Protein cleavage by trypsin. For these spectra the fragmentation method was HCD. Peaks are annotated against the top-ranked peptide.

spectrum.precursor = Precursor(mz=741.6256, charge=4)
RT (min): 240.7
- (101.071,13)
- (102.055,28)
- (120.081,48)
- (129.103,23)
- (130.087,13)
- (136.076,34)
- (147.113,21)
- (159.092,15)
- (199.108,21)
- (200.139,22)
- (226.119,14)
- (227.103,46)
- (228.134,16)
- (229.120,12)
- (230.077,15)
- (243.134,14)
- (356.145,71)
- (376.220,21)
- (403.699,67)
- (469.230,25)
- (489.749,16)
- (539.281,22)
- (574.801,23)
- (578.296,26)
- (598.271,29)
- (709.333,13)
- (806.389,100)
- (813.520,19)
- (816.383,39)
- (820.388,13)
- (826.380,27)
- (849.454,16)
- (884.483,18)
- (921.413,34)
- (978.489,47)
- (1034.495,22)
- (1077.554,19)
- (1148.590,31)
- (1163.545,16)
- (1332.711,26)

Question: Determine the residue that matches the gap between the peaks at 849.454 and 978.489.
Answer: That is a gap of 129.035, so it matches glutamate (E) (residue mass 129.043).

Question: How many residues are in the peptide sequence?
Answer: The peptide has 28 residues.

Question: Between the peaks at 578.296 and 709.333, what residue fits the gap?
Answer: The spacing comes out at 131.037. That corresponds to methionine (M), residue mass 131.040.

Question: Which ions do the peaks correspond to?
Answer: 147.113 y1+; 376.220 y3+; 578.296 y5+; 709.333 y6+; 806.389 y7+; 403.699 y7++; 921.413 y8+; 1034.495 y9+; 1163.545 y10+; 816.383 y14++; 226.119 b3+; 849.454 b9+; 978.489 b10+; 1077.554 b11+; 1148.590 b12+; 1332.711 b14+; 129.103 y1-H2O+; 130.087 y1-NH3+; 199.108 int. PE-CO; 227.103 int. PE; 229.120 int. VE; 243.134 int. EL; 356.145 int. PEE; 469.230 int. PEEL; 598.271 int. PEELE; 101.071 Imm-Q; 102.055 Imm-E

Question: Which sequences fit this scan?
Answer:
1. GPAPELQGVEVALAPEELELDPMAMTQK (prob. 0.98)

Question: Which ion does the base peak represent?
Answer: The peak at m/z 806.389 is the ion y7+, which here means the last 7 residues (PMAMTQK), charge 1+.

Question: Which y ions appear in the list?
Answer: y1, y3, y5, y6, y7, y8, y9, y10 and y14.

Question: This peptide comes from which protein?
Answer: Splicing factor 3B subunit 2 (SF3B2, Q13435), residues 816 to 843.

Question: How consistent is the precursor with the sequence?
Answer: The error is +2.2 ppm, given a calculated m/z of 741.6240.